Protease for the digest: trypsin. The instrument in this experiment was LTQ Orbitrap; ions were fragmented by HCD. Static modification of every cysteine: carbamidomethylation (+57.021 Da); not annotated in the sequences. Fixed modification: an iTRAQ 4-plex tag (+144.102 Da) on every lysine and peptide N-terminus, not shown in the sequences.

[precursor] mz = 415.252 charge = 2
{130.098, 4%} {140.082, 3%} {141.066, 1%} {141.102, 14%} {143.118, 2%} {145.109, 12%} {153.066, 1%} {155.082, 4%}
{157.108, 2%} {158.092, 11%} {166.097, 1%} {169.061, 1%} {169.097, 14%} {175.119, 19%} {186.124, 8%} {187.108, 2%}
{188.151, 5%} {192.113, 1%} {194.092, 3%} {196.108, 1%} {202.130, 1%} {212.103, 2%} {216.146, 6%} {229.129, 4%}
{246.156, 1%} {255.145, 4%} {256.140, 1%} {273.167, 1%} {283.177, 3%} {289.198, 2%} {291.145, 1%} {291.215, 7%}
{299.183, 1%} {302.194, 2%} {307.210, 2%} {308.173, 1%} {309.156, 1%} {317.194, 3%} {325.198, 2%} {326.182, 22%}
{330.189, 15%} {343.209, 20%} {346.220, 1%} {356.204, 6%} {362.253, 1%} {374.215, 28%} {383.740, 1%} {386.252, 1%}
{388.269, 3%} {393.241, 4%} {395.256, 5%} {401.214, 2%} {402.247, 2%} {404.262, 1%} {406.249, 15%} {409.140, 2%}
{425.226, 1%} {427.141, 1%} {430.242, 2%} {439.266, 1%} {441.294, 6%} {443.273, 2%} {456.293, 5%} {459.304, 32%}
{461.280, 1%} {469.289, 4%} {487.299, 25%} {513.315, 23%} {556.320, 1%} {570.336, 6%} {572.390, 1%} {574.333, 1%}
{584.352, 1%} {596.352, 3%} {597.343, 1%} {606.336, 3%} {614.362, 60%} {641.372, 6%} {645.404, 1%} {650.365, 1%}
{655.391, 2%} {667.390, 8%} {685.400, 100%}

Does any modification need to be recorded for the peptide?
Modifications to report: none.

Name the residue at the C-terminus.
Arginine (R)

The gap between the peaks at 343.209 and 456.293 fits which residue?
That is a gap of 113.084, so it matches leucine or isoleucine (L/I) (residue mass 113.084).

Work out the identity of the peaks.
175.119 = y1 +R, 246.156 = y2 +A, 343.209 = y3 +P, 456.293 = y4 +I, 513.315 = y5 +G, 614.362 = y6 +T, 216.146 = b1 +A, 317.194 = b2 +T, 374.215 = b3 +G, 487.299 = b4 +I, 584.352 = b5 +P, 655.391 = b6 +A, 157.108 = y1-18, 158.092 = y1-17, 229.129 = y2-17, 325.198 = y3-18, 326.182 = y3-17, 439.266 = y4-17, 596.352 = y6-18, 299.183 = b2-18, 356.204 = b3-18, 469.289 = b4-18, 188.151 = a1, 289.198 = a2, 346.220 = a3, 459.304 = a4, 406.249 = parent-18^2, 141.102 = internal-PA-28, 169.097 = internal-PA, 145.109 = tag ion

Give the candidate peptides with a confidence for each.
ATGIPAR
Probability: 0.99

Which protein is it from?
Immunoglobulin kappa variable 3D-7 (IGKV3D-7, A0A0C4DH55), residues 79 to 85 (other genes whose proteins hold it: 4).

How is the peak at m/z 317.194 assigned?
That's b2 at m/z 317.194, in other words the first 2 residues (AT), charge 1+.

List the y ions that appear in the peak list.
y1, y2, y3, y4, y5 and y6.